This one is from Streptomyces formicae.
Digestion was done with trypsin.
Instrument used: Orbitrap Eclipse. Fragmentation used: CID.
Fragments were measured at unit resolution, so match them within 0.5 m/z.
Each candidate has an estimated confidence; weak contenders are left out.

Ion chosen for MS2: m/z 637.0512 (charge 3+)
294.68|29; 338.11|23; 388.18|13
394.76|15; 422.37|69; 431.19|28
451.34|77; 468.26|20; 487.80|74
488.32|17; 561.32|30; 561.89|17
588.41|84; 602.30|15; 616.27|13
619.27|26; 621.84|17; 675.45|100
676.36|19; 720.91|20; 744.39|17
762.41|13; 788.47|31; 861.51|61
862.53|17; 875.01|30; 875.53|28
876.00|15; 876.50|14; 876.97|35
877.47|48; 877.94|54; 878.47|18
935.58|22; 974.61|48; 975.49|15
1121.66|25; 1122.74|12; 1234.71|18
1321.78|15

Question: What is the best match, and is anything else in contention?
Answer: [TMTpro]-AEGLSVIFISHK[TMTpro]
Probability correct: 99%
Other possibilities: none close

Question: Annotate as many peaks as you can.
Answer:
| m/z | ion |
|---|---|
| 451.34 | y1 |
| 588.41 | y2 |
| 294.68 | y2++ |
| 788.47 | y4 |
| 394.76 | y4++ |
| 935.58 | y5 |
| 468.26 | y5++ |
| 762.41 | b5 |
| 861.51 | b6 |
| 431.19 | b6++ |
| 974.61 | b7 |
| 487.80 | b7++ |
| 1121.66 | b8 |
| 561.32 | b8++ |
| 1321.78 | b10 |
| 744.39 | b5-H2O |
| 422.37 | b6-H2O++ |
| 720.91 | b11-H2O++ |
| 675.45 | y3 or b4 |
| 1234.71 | b9 or y8 |
| 862.53 | b6 M+1 |
| 975.49 | b7 M+1 |
| 1122.74 | b8 M+1 |